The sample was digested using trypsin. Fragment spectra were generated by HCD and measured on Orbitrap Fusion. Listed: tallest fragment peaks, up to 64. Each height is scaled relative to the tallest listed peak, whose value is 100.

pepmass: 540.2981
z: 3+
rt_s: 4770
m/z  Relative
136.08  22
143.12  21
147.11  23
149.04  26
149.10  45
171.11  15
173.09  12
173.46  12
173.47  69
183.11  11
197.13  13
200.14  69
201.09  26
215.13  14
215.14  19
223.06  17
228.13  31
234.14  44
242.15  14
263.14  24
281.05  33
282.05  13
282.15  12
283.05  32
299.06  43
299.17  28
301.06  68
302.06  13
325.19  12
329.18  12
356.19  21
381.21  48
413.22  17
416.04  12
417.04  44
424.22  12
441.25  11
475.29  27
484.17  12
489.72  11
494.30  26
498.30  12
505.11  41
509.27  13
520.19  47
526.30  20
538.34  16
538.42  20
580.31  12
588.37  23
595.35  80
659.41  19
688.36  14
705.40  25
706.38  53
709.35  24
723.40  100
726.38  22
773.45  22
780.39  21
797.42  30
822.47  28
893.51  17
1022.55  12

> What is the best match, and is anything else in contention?
NLQGIAEAVQTLFSK
Confidence: 99%

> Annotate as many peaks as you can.
143.12 [internal GI-CO] | 147.11 [y1+] | 171.11 [internal GI] | 173.09 [internal AE-CO] | 197.13 [internal TL-H2O] | 200.14 [a2+] | 201.09 [internal AE] | 215.14 [internal TL] | 228.13 [b2+] | 234.14 [y2+] | 242.15 [internal LQ] | 299.17 [internal LQG] | 329.18 [internal VQT] | 356.19 [b3+] | 381.21 [y3+] | 413.22 [b4+] | 494.30 [y4+] | 498.30 [a5+] | 509.27 [b5-NH3+] | 526.30 [b5+] | 580.31 [b6-NH3+] | 595.35 [y5+] | 705.40 [y6-H2O+] | 706.38 [y6-NH3+] | 709.35 [b7-NH3+] | 723.40 [y6+] | 726.38 [b7+] | 780.39 [b8-NH3+] | 797.42 [b8+] | 822.47 [y7+] | 893.51 [y8+] | 1022.55 [y9+]

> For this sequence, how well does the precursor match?
The m/z calculates to 540.2982, so the error is -0.1 ppm.

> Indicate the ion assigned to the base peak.
The peak at m/z 723.40 belongs to y6+, i.e. the last 6 residues (QTLFSK), charge 1+.

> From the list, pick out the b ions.
b2, b3, b4, b5, b7 and b8.

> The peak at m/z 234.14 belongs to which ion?
m/z 234.14 is y2+: the last 2 residues (SK), charge 1+.